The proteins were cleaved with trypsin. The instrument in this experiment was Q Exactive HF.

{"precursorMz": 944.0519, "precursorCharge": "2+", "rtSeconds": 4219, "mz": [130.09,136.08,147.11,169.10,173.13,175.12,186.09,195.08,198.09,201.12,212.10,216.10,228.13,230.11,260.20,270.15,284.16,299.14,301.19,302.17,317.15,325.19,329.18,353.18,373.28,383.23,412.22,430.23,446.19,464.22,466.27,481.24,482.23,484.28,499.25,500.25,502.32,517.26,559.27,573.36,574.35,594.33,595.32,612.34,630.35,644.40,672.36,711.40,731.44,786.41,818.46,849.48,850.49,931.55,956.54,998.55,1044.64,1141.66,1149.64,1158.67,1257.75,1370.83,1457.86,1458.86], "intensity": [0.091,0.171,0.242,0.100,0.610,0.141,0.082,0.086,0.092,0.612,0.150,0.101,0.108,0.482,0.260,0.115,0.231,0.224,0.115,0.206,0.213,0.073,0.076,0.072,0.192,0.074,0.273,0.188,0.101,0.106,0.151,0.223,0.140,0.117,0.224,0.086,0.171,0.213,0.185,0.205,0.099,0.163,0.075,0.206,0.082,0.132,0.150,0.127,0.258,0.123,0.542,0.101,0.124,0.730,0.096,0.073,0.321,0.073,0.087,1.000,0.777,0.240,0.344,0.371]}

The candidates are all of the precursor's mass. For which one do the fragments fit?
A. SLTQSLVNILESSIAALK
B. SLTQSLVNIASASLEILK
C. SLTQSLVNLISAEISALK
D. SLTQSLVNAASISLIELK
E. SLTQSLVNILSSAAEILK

E, i.e. SLTQSLVNILSSAAEILK. Looking at matched b and y ions, we get 15 for A, 16 for B, 16 for C, 13 for D and 19 for E.

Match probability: 99%
Annotated peaks:
130.09,y1-NH3
147.11,y1
173.13,a2
198.09,int QS-H2O
201.12,b2
212.10,int TQ-H2O
216.10,int QS
228.13,int NI
230.11,int TQ
260.20,y2
284.16,b3-H2O
299.14,int TQS-H2O
302.17,b3
317.15,int TQS
329.18,int QSL
373.28,y3
412.22,b4-H2O
430.23,b4
499.25,b5-H2O
502.32,y4
517.26,b5
612.34,b6-H2O
630.35,b6
644.40,y6
711.40,b7-H2O
731.44,y7
818.46,y8
931.55,y9
956.54,b9
1044.64,y10
1158.67,y11
1257.75,y12
1370.83,y13
1457.86,y14
1458.86,y14 iso1